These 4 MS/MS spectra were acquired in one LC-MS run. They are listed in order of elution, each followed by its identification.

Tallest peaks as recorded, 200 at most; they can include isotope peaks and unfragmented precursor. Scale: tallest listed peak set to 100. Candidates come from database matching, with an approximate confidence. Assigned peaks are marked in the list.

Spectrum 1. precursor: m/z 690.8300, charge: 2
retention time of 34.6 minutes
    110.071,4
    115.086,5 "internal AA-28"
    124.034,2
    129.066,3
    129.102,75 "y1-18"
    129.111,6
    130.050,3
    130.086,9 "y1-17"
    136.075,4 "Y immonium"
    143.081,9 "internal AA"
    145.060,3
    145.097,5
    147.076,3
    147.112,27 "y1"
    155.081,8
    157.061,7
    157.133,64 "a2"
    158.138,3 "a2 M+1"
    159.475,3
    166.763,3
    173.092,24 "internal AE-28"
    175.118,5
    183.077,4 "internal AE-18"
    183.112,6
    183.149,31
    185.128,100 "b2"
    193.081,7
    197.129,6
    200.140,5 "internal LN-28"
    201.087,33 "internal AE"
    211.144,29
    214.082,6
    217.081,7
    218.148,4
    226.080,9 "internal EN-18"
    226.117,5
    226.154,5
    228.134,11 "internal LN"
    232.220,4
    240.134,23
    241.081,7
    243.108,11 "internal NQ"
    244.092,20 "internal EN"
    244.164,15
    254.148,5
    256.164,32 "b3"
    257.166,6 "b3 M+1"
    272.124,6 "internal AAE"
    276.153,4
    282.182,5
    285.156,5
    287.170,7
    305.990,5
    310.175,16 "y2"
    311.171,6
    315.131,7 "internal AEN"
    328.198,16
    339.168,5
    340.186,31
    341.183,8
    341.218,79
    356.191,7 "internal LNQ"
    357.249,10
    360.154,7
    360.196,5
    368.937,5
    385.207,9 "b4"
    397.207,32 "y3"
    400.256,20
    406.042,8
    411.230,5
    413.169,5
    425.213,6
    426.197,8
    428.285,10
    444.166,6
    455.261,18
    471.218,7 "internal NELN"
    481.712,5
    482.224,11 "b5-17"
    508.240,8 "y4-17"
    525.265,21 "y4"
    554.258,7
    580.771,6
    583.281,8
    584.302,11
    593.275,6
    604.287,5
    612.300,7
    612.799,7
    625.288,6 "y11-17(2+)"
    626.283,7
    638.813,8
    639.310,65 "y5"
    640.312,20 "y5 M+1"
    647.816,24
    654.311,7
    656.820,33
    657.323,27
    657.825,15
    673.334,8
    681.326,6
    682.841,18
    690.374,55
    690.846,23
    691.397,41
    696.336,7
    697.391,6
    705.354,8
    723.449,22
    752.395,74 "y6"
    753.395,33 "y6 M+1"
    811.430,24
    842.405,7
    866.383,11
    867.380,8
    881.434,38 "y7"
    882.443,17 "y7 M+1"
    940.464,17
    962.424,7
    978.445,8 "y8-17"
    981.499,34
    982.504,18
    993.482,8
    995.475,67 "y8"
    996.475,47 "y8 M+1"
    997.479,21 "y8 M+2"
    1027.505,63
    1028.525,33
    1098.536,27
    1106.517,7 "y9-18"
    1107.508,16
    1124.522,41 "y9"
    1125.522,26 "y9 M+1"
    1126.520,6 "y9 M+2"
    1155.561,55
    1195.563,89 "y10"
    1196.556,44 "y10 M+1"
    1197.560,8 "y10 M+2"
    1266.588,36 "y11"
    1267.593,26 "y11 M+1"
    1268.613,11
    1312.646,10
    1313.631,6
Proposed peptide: IAAENELNQSYK as its M+1 isotope - strong
Matched intensity: 51%
Residues whose order the peaks leave open: none

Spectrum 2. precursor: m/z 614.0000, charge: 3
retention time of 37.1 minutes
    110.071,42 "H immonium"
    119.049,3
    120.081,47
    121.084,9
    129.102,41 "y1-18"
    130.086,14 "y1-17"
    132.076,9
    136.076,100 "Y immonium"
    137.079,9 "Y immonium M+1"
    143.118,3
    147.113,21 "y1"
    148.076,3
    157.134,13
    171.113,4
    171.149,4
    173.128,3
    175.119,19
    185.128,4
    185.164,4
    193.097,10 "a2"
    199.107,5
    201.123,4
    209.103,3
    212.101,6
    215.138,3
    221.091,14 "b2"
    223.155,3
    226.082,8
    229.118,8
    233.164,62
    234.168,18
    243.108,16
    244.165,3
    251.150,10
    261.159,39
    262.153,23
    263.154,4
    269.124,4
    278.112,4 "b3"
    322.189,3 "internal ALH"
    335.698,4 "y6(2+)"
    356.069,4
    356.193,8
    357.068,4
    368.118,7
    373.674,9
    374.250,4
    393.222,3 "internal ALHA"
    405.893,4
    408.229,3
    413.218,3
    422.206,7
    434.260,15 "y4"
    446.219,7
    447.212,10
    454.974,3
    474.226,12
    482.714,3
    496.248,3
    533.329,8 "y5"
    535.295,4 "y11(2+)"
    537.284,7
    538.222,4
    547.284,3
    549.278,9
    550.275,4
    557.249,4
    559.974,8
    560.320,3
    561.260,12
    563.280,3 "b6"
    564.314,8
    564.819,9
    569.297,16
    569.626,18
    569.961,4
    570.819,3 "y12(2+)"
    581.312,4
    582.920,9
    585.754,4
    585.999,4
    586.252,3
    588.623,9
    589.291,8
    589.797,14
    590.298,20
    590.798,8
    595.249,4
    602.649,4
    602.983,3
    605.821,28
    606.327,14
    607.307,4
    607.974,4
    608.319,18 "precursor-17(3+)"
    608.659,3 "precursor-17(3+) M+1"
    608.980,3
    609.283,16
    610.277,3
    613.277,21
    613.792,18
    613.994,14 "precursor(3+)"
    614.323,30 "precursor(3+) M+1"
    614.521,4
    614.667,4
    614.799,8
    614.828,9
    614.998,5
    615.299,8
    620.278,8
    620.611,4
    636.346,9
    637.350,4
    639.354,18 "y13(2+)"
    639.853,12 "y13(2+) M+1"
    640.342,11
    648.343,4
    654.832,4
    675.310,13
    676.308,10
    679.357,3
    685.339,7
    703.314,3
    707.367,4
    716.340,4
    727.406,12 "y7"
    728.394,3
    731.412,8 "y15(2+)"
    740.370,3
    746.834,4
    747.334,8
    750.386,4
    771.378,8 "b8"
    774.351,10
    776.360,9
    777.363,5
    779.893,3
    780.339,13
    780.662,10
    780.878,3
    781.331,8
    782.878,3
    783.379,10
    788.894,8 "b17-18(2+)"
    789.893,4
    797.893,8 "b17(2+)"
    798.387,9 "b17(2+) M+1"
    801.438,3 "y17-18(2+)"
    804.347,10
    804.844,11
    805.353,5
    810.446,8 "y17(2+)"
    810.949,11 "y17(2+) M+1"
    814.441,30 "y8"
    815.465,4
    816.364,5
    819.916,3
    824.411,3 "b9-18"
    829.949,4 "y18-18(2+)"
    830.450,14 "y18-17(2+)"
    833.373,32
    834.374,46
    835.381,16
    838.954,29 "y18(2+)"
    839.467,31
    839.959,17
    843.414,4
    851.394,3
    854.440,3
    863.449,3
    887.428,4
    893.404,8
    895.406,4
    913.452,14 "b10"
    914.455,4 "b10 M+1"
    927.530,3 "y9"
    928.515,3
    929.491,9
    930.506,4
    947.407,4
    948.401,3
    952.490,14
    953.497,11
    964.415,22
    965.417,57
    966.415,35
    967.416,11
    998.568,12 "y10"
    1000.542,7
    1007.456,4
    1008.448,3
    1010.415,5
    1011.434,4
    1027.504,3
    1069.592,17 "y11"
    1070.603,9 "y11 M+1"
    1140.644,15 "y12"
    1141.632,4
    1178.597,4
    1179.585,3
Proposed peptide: YGGTALHAAALSGHVSTVK - strong
Error: +7.7 ppm
Matched intensity: 31%
Residues whose order the peaks leave open: A5-L6, S16-T17

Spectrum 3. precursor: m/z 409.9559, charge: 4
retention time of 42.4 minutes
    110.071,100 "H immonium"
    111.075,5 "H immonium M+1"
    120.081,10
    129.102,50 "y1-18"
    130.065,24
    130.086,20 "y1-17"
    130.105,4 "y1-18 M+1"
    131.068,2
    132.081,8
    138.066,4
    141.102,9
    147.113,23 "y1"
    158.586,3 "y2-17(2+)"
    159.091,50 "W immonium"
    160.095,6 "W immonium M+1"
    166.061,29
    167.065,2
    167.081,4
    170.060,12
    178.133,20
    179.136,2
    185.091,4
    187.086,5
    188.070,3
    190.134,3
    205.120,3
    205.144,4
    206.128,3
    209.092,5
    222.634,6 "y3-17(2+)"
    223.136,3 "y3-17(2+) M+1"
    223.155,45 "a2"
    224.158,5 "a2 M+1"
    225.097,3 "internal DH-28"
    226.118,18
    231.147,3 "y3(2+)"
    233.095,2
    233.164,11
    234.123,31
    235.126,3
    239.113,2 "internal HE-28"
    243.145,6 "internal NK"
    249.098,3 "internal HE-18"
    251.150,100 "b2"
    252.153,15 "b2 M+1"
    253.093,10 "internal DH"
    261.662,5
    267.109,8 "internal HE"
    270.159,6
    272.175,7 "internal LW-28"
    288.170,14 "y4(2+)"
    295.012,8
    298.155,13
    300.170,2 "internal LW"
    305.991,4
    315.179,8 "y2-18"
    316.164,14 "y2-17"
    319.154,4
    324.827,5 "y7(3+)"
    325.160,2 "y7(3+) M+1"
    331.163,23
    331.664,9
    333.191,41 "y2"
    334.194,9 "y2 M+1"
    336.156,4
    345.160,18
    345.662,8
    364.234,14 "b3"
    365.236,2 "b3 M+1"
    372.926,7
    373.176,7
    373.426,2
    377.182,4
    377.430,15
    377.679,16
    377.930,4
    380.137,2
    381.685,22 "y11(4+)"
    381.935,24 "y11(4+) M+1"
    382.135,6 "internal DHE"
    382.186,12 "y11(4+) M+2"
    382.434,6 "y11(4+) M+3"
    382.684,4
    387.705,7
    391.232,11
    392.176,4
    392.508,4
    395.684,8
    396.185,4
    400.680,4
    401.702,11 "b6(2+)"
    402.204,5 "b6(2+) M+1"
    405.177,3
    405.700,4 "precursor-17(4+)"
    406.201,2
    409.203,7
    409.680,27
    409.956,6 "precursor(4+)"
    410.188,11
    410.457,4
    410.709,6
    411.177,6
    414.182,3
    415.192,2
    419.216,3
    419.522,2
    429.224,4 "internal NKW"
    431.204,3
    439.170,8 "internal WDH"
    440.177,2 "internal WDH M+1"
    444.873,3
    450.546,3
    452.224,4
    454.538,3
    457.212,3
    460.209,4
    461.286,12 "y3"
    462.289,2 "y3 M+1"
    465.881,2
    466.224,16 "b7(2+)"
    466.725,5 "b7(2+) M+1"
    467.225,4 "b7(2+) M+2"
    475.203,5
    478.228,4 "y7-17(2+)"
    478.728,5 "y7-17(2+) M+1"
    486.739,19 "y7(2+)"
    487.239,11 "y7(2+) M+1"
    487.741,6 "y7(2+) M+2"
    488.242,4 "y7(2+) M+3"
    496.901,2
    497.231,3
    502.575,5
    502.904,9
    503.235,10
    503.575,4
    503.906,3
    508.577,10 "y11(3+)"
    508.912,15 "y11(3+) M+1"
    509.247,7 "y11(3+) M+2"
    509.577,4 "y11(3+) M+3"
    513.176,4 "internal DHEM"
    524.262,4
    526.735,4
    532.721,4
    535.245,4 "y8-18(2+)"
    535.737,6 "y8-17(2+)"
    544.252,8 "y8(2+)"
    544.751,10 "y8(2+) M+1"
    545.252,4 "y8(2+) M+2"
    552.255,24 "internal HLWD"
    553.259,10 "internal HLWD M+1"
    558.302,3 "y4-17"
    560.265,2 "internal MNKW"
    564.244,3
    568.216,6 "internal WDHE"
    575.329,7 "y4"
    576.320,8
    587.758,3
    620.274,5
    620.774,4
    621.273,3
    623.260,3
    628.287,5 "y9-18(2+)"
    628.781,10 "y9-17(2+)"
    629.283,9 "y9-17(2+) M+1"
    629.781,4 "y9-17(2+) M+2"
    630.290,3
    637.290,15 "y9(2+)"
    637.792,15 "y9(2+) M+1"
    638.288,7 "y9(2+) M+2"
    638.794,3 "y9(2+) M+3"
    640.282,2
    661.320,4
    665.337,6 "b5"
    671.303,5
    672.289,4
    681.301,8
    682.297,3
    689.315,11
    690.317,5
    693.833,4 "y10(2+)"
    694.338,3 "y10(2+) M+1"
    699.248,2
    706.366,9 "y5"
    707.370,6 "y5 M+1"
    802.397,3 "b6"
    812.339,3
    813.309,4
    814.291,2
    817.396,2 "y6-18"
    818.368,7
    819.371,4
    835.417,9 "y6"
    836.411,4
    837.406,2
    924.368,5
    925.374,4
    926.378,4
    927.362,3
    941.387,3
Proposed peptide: LHLWDHEMNKWK - very strong
Error: -2.1 ppm
Matched intensity: 59%
Residues whose order the peaks leave open: none

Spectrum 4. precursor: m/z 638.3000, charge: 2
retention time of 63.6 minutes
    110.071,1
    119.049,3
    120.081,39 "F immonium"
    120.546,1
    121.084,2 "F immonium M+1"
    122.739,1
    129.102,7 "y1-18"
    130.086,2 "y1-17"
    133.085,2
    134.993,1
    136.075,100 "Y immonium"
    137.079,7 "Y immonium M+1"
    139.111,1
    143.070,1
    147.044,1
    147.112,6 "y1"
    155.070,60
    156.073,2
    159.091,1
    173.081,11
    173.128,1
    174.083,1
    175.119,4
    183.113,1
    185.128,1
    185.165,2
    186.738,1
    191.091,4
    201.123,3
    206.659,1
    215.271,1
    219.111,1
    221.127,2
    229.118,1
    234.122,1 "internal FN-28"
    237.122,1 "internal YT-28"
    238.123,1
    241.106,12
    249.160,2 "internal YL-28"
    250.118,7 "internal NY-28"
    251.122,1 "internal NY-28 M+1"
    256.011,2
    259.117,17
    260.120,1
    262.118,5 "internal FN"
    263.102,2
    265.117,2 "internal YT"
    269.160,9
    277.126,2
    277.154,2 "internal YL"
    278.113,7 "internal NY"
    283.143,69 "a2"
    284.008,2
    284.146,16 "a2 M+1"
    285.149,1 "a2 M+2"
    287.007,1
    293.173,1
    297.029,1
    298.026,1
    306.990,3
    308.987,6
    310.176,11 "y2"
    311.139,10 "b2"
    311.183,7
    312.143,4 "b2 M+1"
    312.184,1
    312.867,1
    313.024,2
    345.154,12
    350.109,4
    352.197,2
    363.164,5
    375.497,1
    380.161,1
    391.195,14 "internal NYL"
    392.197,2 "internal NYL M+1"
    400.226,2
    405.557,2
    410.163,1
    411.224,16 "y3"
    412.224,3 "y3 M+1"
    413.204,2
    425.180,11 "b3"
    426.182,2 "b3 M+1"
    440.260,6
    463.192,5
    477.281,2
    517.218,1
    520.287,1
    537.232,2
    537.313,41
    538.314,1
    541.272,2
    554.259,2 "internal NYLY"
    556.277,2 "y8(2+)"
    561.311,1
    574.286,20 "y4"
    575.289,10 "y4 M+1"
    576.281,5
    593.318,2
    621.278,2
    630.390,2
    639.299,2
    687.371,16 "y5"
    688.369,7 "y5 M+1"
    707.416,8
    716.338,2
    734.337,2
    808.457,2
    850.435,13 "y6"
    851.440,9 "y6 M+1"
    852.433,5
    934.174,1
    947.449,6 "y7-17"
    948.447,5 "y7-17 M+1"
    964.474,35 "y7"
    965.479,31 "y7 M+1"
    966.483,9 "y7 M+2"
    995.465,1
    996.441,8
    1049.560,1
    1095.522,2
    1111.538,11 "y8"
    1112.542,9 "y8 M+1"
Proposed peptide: YFNYLYTYK as its M+1 isotope - strong
Matched intensity: 63%
Residues whose order the peaks leave open: none

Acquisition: The sample analysed here came from Homo sapiens. Proteolysis was carried out with trypsin. Peptide fragmentation: HCD.